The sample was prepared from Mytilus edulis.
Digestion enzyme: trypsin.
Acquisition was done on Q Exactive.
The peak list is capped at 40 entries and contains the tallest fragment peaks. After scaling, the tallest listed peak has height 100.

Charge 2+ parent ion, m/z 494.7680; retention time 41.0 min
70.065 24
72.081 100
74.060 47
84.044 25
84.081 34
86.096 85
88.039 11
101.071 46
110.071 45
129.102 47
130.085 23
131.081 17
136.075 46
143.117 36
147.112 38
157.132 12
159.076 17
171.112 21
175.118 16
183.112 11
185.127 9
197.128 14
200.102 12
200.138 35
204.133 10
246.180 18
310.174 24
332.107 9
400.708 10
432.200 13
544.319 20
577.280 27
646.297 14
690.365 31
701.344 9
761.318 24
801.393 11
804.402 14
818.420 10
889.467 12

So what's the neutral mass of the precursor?
987.521 Da, which is the difference m/z − 1.00728 multiplied by 2.

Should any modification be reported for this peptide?
Negative.

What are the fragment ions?
Imm-V: 72.081
Imm-E-H2O: 84.044
Imm-K-NH3: 84.081
Imm-L/I: 86.096
Imm-D: 88.039
Imm-Q: 101.071
y1-H2O: 129.102
y1-NH3: 130.085
a2: 143.117
y1: 147.112
b2: 171.112
AQ internal: 200.102
y2: 246.180
SDE internal: 332.107
y7-H2O^2+: 400.708
y5: 577.280
y6: 690.365
y7-NH3: 801.393
y7: 818.420

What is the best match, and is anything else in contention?
VAQLSDEVK (99%)

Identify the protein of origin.
NAP1L1 (MEDL_5331, A0A8S3Q040), residues 146 to 154.

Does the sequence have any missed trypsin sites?
The peptide contains none.